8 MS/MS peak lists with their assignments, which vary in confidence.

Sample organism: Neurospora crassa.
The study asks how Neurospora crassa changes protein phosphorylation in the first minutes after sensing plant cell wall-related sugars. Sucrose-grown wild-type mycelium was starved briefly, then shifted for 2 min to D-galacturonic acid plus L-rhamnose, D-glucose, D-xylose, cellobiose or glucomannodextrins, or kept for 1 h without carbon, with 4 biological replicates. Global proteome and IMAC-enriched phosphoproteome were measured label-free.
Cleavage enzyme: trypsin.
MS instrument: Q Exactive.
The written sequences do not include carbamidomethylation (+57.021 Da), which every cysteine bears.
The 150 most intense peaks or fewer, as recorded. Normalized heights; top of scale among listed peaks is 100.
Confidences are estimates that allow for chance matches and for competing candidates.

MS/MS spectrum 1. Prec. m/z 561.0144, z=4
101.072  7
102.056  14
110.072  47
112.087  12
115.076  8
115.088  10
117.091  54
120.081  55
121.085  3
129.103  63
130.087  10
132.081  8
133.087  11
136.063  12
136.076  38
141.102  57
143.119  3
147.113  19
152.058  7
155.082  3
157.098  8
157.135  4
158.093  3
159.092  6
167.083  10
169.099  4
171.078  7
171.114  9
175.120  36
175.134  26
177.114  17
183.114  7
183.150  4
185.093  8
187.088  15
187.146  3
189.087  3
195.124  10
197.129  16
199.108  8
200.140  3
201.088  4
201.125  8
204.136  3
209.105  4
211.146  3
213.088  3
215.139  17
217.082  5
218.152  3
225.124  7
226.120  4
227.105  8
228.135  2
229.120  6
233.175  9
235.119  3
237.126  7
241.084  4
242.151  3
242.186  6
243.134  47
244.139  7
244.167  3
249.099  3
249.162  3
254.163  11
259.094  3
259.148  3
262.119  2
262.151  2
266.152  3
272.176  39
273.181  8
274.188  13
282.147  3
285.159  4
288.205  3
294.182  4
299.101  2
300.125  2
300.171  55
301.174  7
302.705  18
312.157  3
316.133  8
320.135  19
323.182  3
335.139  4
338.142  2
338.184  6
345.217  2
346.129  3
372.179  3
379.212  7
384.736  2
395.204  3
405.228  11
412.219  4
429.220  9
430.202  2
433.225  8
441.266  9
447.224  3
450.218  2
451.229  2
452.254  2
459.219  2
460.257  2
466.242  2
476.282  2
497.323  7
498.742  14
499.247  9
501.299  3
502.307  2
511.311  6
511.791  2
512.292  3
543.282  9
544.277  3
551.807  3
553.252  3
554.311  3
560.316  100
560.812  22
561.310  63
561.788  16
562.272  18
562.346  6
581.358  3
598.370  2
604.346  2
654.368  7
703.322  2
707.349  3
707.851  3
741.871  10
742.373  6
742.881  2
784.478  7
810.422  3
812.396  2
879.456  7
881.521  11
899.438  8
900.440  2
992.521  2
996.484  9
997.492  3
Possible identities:
1. LQHPSAAS(+79.97)TSALPSEEHELR picked at isotope +1, 25%
2. LQHPS(+79.97)AASTSALPSEEHELR picked at isotope +1, 20%
3. LQHPSAASTS(+79.97)ALPSEEHELR picked at isotope +1, 10%
4. LQHPSAAST(+79.97)SALPSEEHELR picked at isotope +1, 10%
5. something unlisted, 35%
Ion assignments under the best match: y1+ (175.120), y2+ (288.205), y4+ (554.311), y6+ (812.396), y7+ (899.438), y7++ (450.218), y8+ (996.484), y8++ (498.742), b2+ (242.151), b3+ (379.212), b5++ (282.147), y1-NH3+ (158.093), b2-NH3+ (225.124), Q immonium (101.072), E immonium (102.056), H immonium (110.072), R-NH3 immonium (112.087), y8++ isotope (499.247), y7+ isotope (900.440), y8+ isotope (997.492)

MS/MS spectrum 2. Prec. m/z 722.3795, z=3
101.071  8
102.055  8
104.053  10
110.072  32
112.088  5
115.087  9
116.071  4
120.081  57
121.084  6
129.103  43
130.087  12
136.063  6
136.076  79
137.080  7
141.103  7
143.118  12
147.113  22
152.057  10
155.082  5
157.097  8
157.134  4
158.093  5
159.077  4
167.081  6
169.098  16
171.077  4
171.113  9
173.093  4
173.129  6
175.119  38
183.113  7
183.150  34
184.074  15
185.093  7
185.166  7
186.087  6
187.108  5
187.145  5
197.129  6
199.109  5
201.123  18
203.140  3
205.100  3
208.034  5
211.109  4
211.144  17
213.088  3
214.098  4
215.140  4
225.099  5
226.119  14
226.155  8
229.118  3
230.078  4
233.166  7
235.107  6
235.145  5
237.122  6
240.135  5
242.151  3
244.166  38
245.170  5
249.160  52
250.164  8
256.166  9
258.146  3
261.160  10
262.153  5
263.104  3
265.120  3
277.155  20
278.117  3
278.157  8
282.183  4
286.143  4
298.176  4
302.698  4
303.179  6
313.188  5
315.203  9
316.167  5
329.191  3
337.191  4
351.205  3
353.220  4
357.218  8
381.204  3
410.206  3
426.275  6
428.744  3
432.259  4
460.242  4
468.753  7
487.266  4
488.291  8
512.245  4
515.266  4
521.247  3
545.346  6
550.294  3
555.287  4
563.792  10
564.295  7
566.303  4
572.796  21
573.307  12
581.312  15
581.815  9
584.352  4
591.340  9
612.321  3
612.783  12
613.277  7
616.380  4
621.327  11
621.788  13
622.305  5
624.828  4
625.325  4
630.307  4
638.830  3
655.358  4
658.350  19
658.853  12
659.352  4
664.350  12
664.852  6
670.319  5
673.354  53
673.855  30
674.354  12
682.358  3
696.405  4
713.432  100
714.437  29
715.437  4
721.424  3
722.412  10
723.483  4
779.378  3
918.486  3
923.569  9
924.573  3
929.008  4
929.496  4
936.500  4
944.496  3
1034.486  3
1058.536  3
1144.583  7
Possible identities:
1. PLSHRPSVS(+79.97)SNPIPALSVAR, 45%
2. PLSHRPS(+79.97)VSSNPIPALSVAR, 25%
3. PLSHRPSVSS(+79.97)NPIPALSVAR, 15%
4. something unlisted, 15%
Taxon: Neurospora crassa
Ion assignments under the best match: y1+ (175.119), y4+ (432.259), y5+ (545.346), y6+ (616.380), y7+ (713.432), y7++ (357.218), y9+ (923.569), b2+ (211.144), b3+ (298.176), b5+ (591.340), b9++ (521.247), b11++ (621.788), b12++ (670.319), y1-NH3+ (158.093), y7-NH3+ (696.405), y15-NH3++ (779.378), y18-H3PO4++ (929.008), b8-H2O++ (428.744), b9-H2O++ (512.245), b11-H3PO4+ (1144.583), b11-H3PO4++ (572.796), b11-H2O++ (612.783), b11-NH3++ (613.277), b12-H3PO4++ (621.327), a2+ (183.150), internal SVA-H2O (240.135), internal SVA (258.146), internal IPA (282.183), internal SHR (381.204), H immonium (110.072), R-NH3 immonium (112.088), y7+ isotope (714.437), y7+ 2nd isotope (715.437), y9+ isotope (924.573)

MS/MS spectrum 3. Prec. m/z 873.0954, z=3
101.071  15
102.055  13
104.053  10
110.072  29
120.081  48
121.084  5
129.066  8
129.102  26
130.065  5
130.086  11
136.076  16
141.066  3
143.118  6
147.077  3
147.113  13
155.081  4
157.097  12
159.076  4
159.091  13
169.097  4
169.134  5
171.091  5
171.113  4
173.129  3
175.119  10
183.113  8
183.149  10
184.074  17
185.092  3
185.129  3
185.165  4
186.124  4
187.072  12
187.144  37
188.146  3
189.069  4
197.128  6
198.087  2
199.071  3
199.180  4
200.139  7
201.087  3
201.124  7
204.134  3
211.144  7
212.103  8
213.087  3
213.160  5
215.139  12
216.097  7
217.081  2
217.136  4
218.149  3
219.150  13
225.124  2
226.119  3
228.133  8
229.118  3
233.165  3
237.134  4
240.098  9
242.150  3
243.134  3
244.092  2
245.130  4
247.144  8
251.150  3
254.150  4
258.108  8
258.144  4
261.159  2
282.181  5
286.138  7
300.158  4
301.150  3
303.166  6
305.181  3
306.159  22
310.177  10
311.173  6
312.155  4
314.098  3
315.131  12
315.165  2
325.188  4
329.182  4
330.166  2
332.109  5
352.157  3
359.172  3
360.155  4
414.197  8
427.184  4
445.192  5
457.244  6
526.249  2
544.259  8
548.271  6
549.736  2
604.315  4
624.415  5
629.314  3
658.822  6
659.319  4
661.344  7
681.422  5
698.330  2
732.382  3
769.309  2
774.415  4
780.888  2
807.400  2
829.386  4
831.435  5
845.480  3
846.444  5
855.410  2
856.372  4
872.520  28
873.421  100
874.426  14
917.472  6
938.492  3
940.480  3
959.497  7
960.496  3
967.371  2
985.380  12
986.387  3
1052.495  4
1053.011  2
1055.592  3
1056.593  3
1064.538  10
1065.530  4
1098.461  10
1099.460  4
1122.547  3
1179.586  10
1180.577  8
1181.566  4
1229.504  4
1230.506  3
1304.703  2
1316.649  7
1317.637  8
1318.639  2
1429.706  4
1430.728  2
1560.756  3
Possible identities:
1. VGEQVDDTLVMLHGYGAGLGFFYK picked at isotope +1, 98%
Modified residues: none
Monoisotopic mass: 2615.2730 Da
Intensity explained: 34%
Taxon: Neurospora crassa
Ion assignments: y1+ (147.113), y2+ (310.177), y3+ (457.244), y4+ (604.315), y5+ (661.344), y6+ (774.415), y7+ (831.435), y9+ (959.497), y10+ (1122.547), y11+ (1179.586), y12+ (1316.649), y12++ (658.822), y13+ (1429.706), y14+ (1560.756), y14++ (780.888), y19++ (1052.495), b2+ (157.097), b3+ (286.138), b4+ (414.197), b15++ (829.386), y1-NH3+ (130.086), y2-NH3++ (147.077), a2+ (129.102), a3+ (258.144), internal GLG (228.133), internal AGL (242.150), internal DTL-H2O (312.155), internal DDT-H2O (314.098), internal GEQ (315.131), internal DTL (330.166), internal DDT (332.109), internal DDTL (445.192), Q immonium (101.071), E immonium (102.055), M immonium (104.053), H immonium (110.072), F immonium (120.081), Y immonium (136.076), F immonium isotope (121.084), y12++ isotope (659.319), y9+ isotope (960.496)

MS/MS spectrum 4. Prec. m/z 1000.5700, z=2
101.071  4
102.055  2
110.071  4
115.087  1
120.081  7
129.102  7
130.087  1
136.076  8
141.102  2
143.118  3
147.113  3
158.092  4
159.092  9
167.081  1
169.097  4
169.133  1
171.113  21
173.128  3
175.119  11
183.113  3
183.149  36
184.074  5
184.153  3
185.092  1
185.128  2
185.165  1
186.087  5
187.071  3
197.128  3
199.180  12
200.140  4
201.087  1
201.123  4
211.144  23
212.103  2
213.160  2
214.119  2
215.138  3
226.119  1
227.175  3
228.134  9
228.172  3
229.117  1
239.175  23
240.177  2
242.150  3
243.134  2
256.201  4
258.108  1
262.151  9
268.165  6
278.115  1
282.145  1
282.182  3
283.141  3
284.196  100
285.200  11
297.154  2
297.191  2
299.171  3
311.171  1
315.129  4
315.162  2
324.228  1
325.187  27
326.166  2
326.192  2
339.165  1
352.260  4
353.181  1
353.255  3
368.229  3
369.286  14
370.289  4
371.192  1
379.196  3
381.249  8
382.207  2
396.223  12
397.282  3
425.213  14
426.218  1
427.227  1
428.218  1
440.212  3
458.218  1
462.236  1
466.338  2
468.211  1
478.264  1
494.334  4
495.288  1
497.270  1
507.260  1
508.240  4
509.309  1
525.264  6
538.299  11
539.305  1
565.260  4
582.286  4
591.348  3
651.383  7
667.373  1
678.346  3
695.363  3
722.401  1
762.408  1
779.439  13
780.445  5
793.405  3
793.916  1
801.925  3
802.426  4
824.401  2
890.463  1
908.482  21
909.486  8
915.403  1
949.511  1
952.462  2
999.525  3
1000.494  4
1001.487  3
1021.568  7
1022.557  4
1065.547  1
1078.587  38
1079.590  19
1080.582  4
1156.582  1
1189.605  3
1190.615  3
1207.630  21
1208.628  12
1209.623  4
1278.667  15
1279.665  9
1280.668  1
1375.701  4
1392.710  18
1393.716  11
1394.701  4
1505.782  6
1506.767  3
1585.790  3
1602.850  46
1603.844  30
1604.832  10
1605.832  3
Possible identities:
1. LGLIPLNAEGIEQLLYSR picked at isotope +1, 99%
Modified residues: none
Monoisotopic mass: 1998.1150 Da
Intensity explained: 75%
Taxon: Neurospora crassa
Ion assignments: y1+ (175.119), y2+ (262.151), y3+ (425.213), y4+ (538.299), y5+ (651.383), y6+ (779.439), y7+ (908.482), y8+ (1021.568), y9+ (1078.587), y10+ (1207.630), y11+ (1278.667), y12+ (1392.710), y13+ (1505.782), y14+ (1602.850), y14++ (801.925), b2+ (171.113), b3+ (284.196), b4+ (397.282), b5+ (494.334), y1-NH3+ (158.092), y6-NH3+ (762.408), y7-H2O+ (890.463), y14-NH3++ (793.405), a2+ (143.118), a3+ (256.201), a4+ (369.286), a5+ (466.338), internal IP-CO (183.149), internal NA (186.087), internal EG (187.071), internal LI-CO (199.180), internal LN-CO (200.140), internal AE (201.087), internal IP (211.144), internal IE-CO (215.138), internal LI (227.175), internal LN (228.134), internal QL (242.150), internal IE (243.134), internal EQ (258.108), internal LNA (299.171), internal NAE (315.129), internal LIP (324.228), internal PLN (325.187), internal IEQ-H2O (353.181), internal IEQ (371.192), internal GLIP (381.249), internal PLNA (396.223), internal PLNAE (525.264), internal PLNAEG (582.286), Q immonium (101.071), E immonium (102.055), Y immonium (136.076), internal IP-CO isotope (184.153), b3+ isotope (285.200), internal PLN isotope (326.192), a4+ isotope (370.289), y3+ isotope (426.218), y4+ isotope (539.305), y6+ isotope (780.445), y14++ isotope (802.426), y7+ isotope (909.486), y9+ isotope (1079.590), y10+ isotope (1208.628), y10+ 2nd isotope (1209.623), y11+ isotope (1279.665), y11+ 2nd isotope (1280.668), y12+ isotope (1393.716), y14+ isotope (1603.844)

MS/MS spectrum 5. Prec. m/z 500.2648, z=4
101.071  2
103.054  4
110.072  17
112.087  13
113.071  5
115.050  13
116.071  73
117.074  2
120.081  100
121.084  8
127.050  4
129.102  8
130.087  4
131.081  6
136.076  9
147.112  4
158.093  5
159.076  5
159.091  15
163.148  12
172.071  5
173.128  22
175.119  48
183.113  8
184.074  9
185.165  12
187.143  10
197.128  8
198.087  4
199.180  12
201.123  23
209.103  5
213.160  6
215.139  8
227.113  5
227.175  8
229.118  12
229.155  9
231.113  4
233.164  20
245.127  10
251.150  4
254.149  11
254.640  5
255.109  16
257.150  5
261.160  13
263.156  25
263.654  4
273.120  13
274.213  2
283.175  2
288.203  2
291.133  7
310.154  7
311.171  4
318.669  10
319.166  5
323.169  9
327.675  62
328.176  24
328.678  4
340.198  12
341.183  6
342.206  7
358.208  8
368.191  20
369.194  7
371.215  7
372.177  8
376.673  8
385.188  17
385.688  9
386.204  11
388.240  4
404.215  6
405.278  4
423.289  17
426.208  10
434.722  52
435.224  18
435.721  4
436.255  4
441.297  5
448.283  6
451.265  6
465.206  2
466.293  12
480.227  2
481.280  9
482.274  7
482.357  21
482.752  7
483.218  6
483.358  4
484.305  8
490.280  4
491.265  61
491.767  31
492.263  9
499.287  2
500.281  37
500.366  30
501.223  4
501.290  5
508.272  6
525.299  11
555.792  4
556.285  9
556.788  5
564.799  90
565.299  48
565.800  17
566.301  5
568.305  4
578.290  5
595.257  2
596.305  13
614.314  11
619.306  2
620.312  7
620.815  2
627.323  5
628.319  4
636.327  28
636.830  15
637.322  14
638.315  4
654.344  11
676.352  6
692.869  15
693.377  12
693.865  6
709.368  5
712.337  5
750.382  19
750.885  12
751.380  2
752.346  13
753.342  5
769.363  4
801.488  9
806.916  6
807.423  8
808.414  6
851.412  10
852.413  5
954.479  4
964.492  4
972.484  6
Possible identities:
1. GGGTLLDLE(+14.02)FLVDEHGRR, 90%
Modified residues: methylation on E9
Monoisotopic mass: 1997.0330 Da
Intensity explained: 69%
Taxon: Neurospora crassa
Ion assignments: y1+ (175.119), y3+ (388.240), y3+++ (130.087), y4+ (525.299), y4++ (263.156), y5+ (654.344), y5++ (327.675), y6+ (769.363), y6++ (385.188), y7++ (434.722), y8++ (491.265), y9++ (564.799), y10++ (636.327), y11++ (692.869), y12++ (750.382), y13++ (806.916), b2+ (115.050), b3+ (172.071), b4+ (273.120), b5+ (386.204), b7+ (614.314), y1-NH3+ (158.093), y3-NH3+ (371.215), y4-NH3+ (508.272), y4-NH3++ (254.640), y5-NH3+ (637.322), y5-H2O++ (318.669), y6-NH3+ (752.346), y6-NH3++ (376.673), y7-NH3+ (851.412), y7-NH3++ (426.208), y8-NH3+ (964.492), y8-NH3++ (482.752), y9-H2O++ (555.792), y9-NH3++ (556.285), y10-H2O++ (627.323), b4-H2O+ (255.109), b5-H2O+ (368.191), b6-H2O+ (481.280), b7-H2O+ (596.305), a5+ (358.208), internal GT-CO (131.081), internal GT (159.076), internal LV-CO (185.165), internal TL-CO (187.143), internal TL-H2O (197.128), internal LL-CO (199.180), internal LD-CO (201.123), internal LV (213.160), internal TL (215.139), internal LL (227.175), internal LD (229.118), internal LE(+14.02)-CO (229.155), internal FL-CO (233.164), internal LE(+14.02) (257.150), internal FL (261.160), internal E(+14.02)F (291.133), internal DLE(+14.02) (372.177), internal LE(+14.02)F (404.215), internal EHGR (480.227), H immonium (110.072), R-NH3 immonium (112.087), F immonium (120.081), F immonium isotope (121.084), y5++ isotope (328.176), y5++ 2nd isotope (328.678), b5-H2O+ isotope (369.194), y6++ isotope (385.688), y7++ isotope (435.224), y8++ isotope (491.767), y9-NH3++ isotope (556.788), y9++ isotope (565.299), y9++ 2nd isotope (565.800), y9++ 3rd isotope (566.301), y10++ isotope (636.830), y11++ isotope (693.377), y12++ isotope (750.885), y12++ 2nd isotope (751.380), y13++ isotope (807.423), y7-NH3+ isotope (852.413)

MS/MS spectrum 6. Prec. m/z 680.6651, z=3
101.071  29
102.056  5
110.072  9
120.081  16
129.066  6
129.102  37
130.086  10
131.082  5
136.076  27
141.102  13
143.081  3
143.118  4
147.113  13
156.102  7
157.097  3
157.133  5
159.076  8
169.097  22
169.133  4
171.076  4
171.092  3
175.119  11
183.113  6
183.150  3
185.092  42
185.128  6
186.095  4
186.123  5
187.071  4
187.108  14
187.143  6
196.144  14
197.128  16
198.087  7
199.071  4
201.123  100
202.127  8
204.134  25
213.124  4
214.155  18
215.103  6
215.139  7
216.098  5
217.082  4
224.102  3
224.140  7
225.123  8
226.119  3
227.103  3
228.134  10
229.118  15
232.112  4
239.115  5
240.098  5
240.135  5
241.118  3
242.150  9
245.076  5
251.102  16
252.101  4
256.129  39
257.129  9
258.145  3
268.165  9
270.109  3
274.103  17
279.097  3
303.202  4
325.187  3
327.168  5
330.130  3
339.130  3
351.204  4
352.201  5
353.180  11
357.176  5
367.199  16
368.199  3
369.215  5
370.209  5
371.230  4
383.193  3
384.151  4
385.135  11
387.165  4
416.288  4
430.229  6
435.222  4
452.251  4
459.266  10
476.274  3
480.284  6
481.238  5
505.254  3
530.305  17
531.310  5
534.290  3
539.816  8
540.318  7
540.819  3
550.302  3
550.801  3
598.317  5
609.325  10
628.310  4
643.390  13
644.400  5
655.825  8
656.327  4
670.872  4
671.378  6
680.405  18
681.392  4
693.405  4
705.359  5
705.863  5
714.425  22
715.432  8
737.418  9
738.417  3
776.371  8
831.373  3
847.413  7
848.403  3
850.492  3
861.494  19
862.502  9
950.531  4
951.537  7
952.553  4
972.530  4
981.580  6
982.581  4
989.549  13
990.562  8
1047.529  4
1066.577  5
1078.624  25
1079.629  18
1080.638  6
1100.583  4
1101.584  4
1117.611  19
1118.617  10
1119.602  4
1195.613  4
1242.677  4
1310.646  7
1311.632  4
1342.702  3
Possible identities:
1. DIQSADVDEDTLKEIYGK picked at isotope +1, 99%
Modified residues: none
Monoisotopic mass: 2037.9742 Da
Intensity explained: 33%
Taxon: Neurospora crassa
Ion assignments: y1+ (147.113), y2+ (204.134), y3+ (367.199), y4+ (480.284), y5+ (609.325), y6+ (737.418), y6++ (369.215), y7+ (850.492), y8+ (951.537), y8++ (476.274), y9+ (1066.577), y10+ (1195.613), y10++ (598.317), y11+ (1310.646), y11++ (655.825), y12++ (705.359), b2+ (229.118), b3+ (357.176), y1-H2O+ (129.102), y1-NH3+ (130.086), y2-H2O+ (186.123), y2-NH3+ (187.108), a2+ (201.123), internal SAD (274.103), internal DVD (330.130), internal LKE (371.230), internal KEIY (534.290), Q immonium (101.071), E immonium (102.056), Y immonium (136.076), a2+ isotope (202.127), y3+ isotope (368.199), y11++ isotope (656.327), y12++ isotope (705.863), y6+ isotope (738.417)

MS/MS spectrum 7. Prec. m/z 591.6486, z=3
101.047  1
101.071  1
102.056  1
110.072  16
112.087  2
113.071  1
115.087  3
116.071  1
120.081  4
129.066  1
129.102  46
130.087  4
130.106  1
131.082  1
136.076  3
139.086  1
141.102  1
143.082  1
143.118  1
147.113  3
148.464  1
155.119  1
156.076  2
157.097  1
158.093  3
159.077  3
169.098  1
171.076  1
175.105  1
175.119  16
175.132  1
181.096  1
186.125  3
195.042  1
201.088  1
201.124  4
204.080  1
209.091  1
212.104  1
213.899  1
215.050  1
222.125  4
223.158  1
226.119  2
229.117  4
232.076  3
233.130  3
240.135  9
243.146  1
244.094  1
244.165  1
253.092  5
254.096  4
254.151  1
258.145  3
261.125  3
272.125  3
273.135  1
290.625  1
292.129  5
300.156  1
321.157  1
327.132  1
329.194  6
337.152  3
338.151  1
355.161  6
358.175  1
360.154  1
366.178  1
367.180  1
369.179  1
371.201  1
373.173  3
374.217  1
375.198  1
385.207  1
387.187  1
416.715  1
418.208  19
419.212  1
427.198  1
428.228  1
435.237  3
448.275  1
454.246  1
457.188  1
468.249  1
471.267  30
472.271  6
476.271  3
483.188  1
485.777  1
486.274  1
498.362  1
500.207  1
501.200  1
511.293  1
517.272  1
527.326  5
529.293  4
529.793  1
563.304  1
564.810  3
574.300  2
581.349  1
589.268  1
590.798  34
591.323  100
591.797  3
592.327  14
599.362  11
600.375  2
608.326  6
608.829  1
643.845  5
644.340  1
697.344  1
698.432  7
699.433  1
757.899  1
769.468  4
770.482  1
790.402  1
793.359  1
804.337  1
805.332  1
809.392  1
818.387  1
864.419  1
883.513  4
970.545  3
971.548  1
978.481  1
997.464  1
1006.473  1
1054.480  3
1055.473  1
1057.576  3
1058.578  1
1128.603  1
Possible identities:
1. EKDLASASSNAVKPAAGR picked at isotope +1, 99%
Modified residues: none
Monoisotopic mass: 1770.9224 Da
Intensity explained: 27%
Taxon: Neurospora crassa
Ion assignments: y1+ (175.119), y4+ (374.217), y5+ (471.267), y6+ (599.362), y7+ (698.432), y8+ (769.468), y9+ (883.513), y10+ (970.545), y10++ (485.777), y11+ (1057.576), y11++ (529.293), y12+ (1128.603), y12++ (564.810), y13++ (608.326), y14++ (643.845), y16++ (757.899), b2+ (258.145), b3+ (373.173), y1-NH3+ (158.093), y5-NH3+ (454.246), b2-H2O+ (240.135), b3-H2O+ (355.161), b4-H2O+ (468.249), b17-H2O++ (790.402), a1+ (102.056), internal DLA (300.156), internal ASSN (360.154), internal DLAS (387.187), R-NH3 immonium (112.087), y5+ isotope (472.271), y10++ isotope (486.274), y11++ isotope (529.793), y13++ isotope (608.829), y7+ isotope (699.433), y10+ isotope (971.548), y11+ isotope (1058.578)

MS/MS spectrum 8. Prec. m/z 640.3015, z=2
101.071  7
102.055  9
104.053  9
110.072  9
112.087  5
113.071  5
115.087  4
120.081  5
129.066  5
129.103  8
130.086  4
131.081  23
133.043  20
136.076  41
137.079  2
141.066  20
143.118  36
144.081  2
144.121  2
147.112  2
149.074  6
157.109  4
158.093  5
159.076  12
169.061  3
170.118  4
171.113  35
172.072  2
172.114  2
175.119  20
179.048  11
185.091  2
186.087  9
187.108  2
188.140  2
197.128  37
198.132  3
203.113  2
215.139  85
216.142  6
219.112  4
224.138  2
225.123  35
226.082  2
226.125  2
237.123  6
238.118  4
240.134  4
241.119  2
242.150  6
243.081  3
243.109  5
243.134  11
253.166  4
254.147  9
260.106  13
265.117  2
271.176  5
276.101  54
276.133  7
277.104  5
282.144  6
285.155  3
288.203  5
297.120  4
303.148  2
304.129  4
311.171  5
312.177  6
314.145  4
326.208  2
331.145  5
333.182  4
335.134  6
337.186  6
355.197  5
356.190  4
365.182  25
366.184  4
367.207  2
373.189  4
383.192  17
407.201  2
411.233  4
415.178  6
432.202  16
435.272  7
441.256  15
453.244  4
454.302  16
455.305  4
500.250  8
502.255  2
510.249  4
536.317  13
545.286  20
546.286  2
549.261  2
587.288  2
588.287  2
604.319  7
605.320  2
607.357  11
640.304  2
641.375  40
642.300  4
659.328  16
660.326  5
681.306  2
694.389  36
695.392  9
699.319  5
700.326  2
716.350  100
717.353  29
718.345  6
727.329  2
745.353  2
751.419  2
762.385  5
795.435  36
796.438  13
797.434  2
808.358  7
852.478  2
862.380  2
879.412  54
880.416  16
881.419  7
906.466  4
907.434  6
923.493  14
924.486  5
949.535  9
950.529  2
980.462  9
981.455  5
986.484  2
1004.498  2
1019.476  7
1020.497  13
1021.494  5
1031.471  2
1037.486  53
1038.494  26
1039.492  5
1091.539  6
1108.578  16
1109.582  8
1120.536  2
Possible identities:
1. ELGTYGNLRPC, 90%
Modified residues: only the fixed ones
Monoisotopic mass: 1278.6027 Da
Intensity explained: 56%
Taxon: Neurospora crassa
Ion assignments: y1+ (179.048), y2+ (276.101), y3+ (432.202), y4+ (545.286), y5+ (659.328), y6+ (716.350), y7+ (879.412), y8+ (980.462), y9+ (1037.486), b2+ (243.134), y3-NH3+ (415.178), y5-NH3+ (642.300), y6-NH3+ (699.319), y7-NH3+ (862.380), y9-H2O+ (1019.476), b2-H2O+ (225.123), b3-H2O+ (282.144), b4-H2O+ (383.192), a1+ (102.055), a2+ (215.139), prec++ (640.304), internal GT-CO (131.081), internal GT-H2O (141.066), internal LG-CO (143.118), internal GT (159.076), internal LG (171.113), internal GN (172.072), internal TY-CO (237.123), internal TY (265.117), internal GNL (285.155), internal YGN (335.134), internal GNLR (441.256), R-NH3 immonium (112.087), C(cam) immonium (133.043), Y immonium (136.076), Y immonium isotope (137.079), internal LG-CO isotope (144.121), internal LG isotope (172.114), a2+ isotope (216.142), b2-H2O+ isotope (226.125), y2+ isotope (277.104), y4+ isotope (546.286), y5+ isotope (660.326), y6-NH3+ isotope (700.326), y6+ isotope (717.353), y7+ isotope (880.416), y7+ 2nd isotope (881.419), y9+ isotope (1038.494), y9+ 2nd isotope (1039.492)